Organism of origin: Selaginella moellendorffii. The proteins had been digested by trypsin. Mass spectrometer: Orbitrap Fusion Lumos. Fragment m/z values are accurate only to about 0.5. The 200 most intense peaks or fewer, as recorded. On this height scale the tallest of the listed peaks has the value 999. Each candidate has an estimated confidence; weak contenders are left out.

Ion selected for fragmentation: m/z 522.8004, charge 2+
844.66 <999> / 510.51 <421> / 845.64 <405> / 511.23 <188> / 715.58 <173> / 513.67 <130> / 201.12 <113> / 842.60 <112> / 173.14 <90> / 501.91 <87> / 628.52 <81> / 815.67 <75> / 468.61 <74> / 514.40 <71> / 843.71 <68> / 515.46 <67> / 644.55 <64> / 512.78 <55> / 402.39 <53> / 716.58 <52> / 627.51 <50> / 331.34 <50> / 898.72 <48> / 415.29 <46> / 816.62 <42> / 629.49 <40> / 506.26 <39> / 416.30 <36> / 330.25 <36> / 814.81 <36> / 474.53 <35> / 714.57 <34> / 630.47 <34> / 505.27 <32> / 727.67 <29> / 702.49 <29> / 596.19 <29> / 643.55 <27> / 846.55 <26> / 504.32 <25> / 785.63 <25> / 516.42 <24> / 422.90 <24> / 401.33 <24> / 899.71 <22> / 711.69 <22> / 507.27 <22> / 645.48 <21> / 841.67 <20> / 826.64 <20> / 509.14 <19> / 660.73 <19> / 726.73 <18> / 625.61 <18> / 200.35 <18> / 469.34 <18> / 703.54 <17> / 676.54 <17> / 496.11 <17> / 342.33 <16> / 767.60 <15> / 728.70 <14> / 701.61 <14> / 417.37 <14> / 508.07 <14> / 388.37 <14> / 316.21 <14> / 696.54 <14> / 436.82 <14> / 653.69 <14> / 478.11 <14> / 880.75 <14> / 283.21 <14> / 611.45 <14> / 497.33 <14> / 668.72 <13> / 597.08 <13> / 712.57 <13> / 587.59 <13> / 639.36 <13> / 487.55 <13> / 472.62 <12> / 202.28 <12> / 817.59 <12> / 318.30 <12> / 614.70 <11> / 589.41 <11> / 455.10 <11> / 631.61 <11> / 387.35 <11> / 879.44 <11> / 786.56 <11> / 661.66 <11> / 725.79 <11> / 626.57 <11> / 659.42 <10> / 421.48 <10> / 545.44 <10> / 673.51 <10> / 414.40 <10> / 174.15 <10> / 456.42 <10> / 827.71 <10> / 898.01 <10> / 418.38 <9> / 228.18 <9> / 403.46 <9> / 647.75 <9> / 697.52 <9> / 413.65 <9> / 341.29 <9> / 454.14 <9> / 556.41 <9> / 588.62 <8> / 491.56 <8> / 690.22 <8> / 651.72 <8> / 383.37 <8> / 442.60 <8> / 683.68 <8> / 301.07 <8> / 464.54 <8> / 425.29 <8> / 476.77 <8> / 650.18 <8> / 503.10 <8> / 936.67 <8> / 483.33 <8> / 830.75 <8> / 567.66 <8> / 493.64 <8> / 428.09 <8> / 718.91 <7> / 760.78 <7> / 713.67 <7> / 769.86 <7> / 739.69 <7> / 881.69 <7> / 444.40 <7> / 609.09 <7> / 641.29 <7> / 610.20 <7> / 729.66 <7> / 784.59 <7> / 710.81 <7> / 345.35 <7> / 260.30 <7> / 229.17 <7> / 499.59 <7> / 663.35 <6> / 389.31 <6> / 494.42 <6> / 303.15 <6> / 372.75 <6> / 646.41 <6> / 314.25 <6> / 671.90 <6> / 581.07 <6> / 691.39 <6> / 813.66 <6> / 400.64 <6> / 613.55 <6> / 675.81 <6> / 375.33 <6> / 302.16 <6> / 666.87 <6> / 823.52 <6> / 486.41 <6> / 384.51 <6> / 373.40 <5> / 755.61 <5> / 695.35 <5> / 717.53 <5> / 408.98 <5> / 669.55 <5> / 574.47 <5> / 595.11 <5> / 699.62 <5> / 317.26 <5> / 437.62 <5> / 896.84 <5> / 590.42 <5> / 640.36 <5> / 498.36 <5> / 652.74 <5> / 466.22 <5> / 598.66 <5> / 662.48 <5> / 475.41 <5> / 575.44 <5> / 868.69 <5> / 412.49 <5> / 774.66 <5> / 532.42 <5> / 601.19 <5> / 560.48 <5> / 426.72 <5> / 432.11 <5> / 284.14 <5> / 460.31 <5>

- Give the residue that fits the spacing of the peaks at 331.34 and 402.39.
  The gap comes to 71.05. The residue that fits is alanine (A), residue mass 71.04.

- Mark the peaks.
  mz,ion
331.34,y3+ +AIK
402.39,y4+ +A
644.55,y6+ +EL
715.58,y7+ +A
844.66,y8+ +E
422.90,y8++
201.12,b2+ +TV
330.25,b3+ +E
401.33,b4+ +A
643.55,b6+ +EL
714.57,b7+ +A
785.63,b8+ +A
898.72,b9+ +I
627.51,y6-NH3+
173.14,a2+
513.67,parent-H2O++
403.46,y4+ isotope
645.48,y6+ isotope
716.58,y7+ isotope
786.56,b8+ isotope
845.64,y8+ isotope
899.71,b9+ isotope

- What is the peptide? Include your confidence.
  1. TVEAELAAIK	99%

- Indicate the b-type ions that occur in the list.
  b2, b3, b4, b6, b7, b8 and b9.

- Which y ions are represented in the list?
  y3, y4, y6, y7 and y8.

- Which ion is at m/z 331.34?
  m/z 331.34, ion y3+, the last 3 residues (AIK), charge 1+.

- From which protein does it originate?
  Rhodanese domain-containing protein (SELMODRAFT_445878, D8SM14), residues 299 to 308.